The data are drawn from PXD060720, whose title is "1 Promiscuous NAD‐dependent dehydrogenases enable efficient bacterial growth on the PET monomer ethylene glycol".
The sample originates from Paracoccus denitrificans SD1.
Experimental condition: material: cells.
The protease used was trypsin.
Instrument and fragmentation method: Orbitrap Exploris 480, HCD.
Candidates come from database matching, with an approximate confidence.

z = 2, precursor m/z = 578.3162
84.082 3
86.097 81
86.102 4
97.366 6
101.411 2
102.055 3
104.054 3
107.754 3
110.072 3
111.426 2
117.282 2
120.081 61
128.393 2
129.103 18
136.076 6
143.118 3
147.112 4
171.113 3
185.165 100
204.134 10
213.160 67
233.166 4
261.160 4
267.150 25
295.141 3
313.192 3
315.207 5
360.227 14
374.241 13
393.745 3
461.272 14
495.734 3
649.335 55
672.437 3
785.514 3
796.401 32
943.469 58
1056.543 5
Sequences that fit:
1) VLFFGMSGLGK (almost certain)
Mods: none
Calculated mass: 1154.6158 Da
Matched intensity: 92%
Backbone bonds with an ion: 8 of 10
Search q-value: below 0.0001
Protein match: ATPase (Pden_4498, A1BAL8)
Taxon: Paracoccus denitrificans
Fragment assignments:
147.11: y1
204.13: y2
374.24: y4
461.27: y5
649.34: y7
796.40: y8
943.47: y9
1056.54: y10
213.16: b2
360.23: b3
129.10: y1-18
185.17: a2
143.12: int. GL-28
171.11: int. GL
233.17: int. LF-28
261.16: int. LF
267.15: int. FF-28
295.14: int. FF
84.08: Imm-K-17
86.10: Imm-L/I
104.05: Imm-M
120.08: Imm-F